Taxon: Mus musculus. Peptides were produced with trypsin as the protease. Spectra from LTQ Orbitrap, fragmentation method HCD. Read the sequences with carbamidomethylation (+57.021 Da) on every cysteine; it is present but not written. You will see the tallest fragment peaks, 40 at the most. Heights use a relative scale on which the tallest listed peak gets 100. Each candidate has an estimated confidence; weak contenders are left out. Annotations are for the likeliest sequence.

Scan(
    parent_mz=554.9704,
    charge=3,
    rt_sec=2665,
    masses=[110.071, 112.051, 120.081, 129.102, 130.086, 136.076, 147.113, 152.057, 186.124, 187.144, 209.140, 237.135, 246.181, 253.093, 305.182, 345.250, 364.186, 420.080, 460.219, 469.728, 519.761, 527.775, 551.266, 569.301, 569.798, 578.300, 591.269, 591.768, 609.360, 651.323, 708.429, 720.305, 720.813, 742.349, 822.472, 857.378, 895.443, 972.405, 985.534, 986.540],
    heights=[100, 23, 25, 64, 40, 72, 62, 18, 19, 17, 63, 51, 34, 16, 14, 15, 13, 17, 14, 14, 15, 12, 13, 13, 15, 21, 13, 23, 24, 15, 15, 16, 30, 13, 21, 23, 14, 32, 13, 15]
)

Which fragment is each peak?
  110.071 immonium H
  129.102 y1-H2O
  130.086 y1-NH3
  136.076 immonium Y
  147.113 y1
  186.124 GK internal
  209.140 a2
  237.135 b2
  246.181 y2
  305.182 y5^2
  345.250 y3
  364.186 VTY internal
  469.728 b8-NH3^2
  527.775 b9^2
  578.300 b10^2
  609.360 y5
  651.323 b11-NH3^2
  708.429 y6
  822.472 y7
  985.534 y8
  986.540 y8 isotope

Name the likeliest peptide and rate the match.
HVGKQQYNVTYVVK
Estimated probability: 99%